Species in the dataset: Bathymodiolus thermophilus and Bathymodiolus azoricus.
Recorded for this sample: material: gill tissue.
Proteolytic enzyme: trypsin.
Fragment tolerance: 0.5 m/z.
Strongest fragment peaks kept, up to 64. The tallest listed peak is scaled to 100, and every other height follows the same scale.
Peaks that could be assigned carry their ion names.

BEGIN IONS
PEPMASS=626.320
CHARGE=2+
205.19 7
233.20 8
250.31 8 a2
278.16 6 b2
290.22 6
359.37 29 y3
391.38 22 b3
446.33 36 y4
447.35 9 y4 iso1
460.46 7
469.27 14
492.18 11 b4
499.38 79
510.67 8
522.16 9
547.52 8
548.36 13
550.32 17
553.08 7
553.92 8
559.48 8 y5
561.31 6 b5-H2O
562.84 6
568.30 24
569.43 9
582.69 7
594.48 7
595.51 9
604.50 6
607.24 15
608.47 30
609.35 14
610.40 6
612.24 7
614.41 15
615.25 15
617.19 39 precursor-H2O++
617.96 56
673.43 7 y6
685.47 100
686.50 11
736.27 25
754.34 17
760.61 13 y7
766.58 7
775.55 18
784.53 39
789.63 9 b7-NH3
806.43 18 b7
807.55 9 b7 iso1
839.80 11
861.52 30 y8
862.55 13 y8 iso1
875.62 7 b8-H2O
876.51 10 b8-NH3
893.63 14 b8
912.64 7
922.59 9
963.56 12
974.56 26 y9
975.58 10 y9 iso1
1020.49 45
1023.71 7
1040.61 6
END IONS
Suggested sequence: NYLTSNISPSR
How sure: 0.99
PTMs: none; Chemical formula: C53H86N16O19; Monoisotopic mass: 1250.6255 Da; Intensity explained: 32%; Bonds covered: 7 of 10; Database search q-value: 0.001; Precursor neutral mass: 1250.625 Da